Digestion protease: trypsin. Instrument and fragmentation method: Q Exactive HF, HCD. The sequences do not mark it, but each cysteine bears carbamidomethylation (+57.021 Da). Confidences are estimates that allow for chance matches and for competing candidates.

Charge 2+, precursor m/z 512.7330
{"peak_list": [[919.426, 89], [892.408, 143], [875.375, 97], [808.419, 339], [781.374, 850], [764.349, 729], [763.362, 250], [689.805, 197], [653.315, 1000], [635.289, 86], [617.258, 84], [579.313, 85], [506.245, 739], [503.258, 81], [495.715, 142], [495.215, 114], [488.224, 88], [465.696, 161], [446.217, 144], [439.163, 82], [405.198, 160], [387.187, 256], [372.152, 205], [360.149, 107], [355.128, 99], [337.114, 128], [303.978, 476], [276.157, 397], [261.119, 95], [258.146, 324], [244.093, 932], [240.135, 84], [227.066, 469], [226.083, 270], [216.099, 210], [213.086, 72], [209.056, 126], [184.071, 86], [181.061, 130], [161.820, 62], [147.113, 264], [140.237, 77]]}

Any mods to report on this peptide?
No, none.

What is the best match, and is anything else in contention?
DQQFTEEK
Posterior probability: 99%

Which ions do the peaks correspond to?
y1	147.113
a2	216.099
b2-H2O	226.083
b2-NH3	227.066
b2	244.093
y2-H2O	258.146
y2	276.157
b3-NH3	355.128
b3	372.152
y3-H2O	387.187
y3	405.198
y7-H2O 2+	446.217
y4	506.245
y5	653.315
y6-H2O	763.362
y6-NH3	764.349
y6	781.374
y7-NH3	892.408

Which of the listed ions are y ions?
y1, y2, y3, y4, y5 and y6.

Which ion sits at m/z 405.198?
The annotation at m/z 405.198 is y3, which stands for the last 3 residues (EEK), charge 1+.